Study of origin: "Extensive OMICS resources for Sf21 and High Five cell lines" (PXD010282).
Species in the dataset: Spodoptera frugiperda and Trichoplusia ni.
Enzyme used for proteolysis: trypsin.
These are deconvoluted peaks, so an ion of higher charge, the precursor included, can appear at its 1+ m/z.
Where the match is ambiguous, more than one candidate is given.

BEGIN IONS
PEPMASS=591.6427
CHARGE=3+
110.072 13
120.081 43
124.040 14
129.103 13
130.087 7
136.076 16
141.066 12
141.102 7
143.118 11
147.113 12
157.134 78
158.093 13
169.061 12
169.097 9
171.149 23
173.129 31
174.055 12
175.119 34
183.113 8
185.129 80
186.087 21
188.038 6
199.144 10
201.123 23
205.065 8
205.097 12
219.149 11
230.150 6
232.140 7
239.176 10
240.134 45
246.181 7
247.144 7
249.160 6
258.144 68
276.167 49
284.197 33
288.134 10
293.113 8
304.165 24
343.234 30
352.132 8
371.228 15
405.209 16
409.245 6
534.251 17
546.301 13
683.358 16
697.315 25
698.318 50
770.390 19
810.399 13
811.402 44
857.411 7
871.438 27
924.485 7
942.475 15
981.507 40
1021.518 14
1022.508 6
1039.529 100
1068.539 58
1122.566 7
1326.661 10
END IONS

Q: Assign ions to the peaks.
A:
| m/z | ion |
|---|---|
| 110.072 | Imm-H |
| 120.081 | Imm-F |
| 157.134 | a2 |
| 158.093 | y1-NH3 |
| 175.119 | y1 |
| 185.129 | b2 |
| 232.140 | y2 |
| 284.197 | b3 |
| 304.165 | int VFG |
| 352.132 | int FGM(+15.99) |
| 546.301 | y5 |
| 683.358 | y6 |
| 770.390 | y7 |
| 871.438 | y8 |
| 942.475 | y9 |
| 1021.518 | y10-H2O |
| 1022.508 | y10-NH3 |
| 1039.529 | y10 |
| 1122.566 | y11-CH4SO |
| 1326.661 | y13-CH4SO |

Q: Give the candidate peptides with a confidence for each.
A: ALVVFGM(+15.99)PATSHSNLGR (very strong, 99%)

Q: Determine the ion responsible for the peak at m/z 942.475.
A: At m/z 942.475: y9, corresponding to the last 9 residues (ATSHSNLGR), charge 1+.

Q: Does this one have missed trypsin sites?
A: No missed cleavages.

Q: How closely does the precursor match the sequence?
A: The theoretical value, m/z 591.6419, yields a relative error of +1.3 ppm.